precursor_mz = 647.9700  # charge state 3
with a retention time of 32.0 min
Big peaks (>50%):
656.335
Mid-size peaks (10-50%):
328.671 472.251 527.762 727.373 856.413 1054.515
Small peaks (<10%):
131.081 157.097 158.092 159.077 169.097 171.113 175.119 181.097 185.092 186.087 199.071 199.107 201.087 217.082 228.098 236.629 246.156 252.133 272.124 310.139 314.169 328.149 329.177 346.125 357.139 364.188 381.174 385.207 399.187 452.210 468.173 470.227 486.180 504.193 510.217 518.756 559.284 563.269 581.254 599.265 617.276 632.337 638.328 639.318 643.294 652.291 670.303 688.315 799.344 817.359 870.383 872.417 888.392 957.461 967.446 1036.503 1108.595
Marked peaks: y_1+ +R at 175.119; y_2+ +A at 246.156; y_4+ +PE at 472.251; y_4++ at 236.629; y_5+ +S at 559.284; y_6+ +P at 656.335; y_6++ at 328.671; y_7+ +A at 727.373; y_7++ at 364.188; y_8+ +E at 856.413; y_9+ +T at 957.461; y_10+ +P at 1054.515; y_10++ at 527.762; b_2+ +AS at 159.077; b_5+ +SEE at 504.193; b_6+ +L at 617.276; b_7+ +A at 688.315; b_8+ +E at 817.359; b_9+ +A at 888.392; y_1-NH3+ at 158.092; y_6-H2O+ at 638.328; y_9-H2O++ at 470.227; y_10-H2O+ at 1036.503; y_10-H2O++ at 518.756; b_3-H2O+ at 228.098; b_4-H2O+ at 357.139; b_5-H2O+ at 486.180; b_6-H2O+ at 599.265; b_7-H2O+ at 670.303; b_8-H2O+ at 799.344; b_9-H2O+ at 870.383; a_2+ at 131.081; int(PS-CO) at 157.097; int(AP) at 169.097; int(PT-CO) at 171.113; int(PT-H2O) at 181.097; int(PS) at 185.092; int(SE-H2O) at 199.071; int(PT) at 199.107; int(AE) at 201.087; int(SE) at 217.082; int(AEA) at 272.124; int(PTE-H2O) at 310.139; int(ELA) at 314.169; int(PTE) at 328.149; int(SEE) at 346.125; int(LAEA) at 385.207; int(EAPT) at 399.187
ID: ASSEELAEAPTEAPSPEAR
Confidence in the match: 0.99
Modifications: none; Molecular formula: C80H128N22O34; Theoretical neutral mass: 1940.8963 Da; Precursor error: -4.2 ppm; Backbone bonds with an ion: 14 of 18; Neutral mass: 1940.888 Da; Residues whose order the peaks leave open: A1-S2, S3-E5, P16-E17

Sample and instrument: The sample derives from Homo sapiens. For these spectra the fragmentation method was HCD.